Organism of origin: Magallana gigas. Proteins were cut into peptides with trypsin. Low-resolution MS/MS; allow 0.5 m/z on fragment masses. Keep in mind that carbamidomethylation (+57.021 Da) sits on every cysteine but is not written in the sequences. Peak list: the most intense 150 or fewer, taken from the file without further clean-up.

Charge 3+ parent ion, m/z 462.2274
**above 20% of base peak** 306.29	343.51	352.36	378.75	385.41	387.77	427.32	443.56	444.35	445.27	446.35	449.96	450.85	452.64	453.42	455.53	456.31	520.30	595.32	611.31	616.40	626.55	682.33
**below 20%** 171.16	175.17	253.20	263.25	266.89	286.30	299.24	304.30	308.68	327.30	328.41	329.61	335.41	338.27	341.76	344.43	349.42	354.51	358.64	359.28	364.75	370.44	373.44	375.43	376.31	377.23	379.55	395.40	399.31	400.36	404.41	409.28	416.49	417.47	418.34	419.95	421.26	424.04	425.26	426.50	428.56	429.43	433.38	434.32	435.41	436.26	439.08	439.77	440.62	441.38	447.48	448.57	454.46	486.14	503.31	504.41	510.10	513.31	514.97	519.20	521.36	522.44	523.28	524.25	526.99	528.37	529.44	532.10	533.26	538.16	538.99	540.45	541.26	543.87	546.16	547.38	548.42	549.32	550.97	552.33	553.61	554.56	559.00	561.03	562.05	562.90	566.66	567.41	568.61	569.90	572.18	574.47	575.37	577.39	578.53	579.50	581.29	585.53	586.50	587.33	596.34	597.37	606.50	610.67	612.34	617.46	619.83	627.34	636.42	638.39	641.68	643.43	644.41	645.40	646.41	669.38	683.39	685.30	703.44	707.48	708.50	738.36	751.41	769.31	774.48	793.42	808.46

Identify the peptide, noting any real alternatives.
KYPNLSAFCER
Assignment confidence: 0.99
Other candidates: n/a

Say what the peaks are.
y1 at 175.17, y2 at 304.30, y5^2+ at 341.76, b6^2+ at 352.36, b7-H2O^2+ at 378.75, y6^2+ at 385.41, b7^2+ at 387.77, precursor-H2O^3+ at 456.31, b4 at 503.31, b4 13C at 504.41, b9^2+ at 541.26, y9^2+ at 547.38, y4 at 611.31, y4 13C at 612.34, b5 at 616.40, b5 13C at 617.46, y5 at 682.33, y5 13C at 683.39, b6 at 703.44, y6 at 769.31, b7 at 774.48

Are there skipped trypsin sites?
1 (after K1).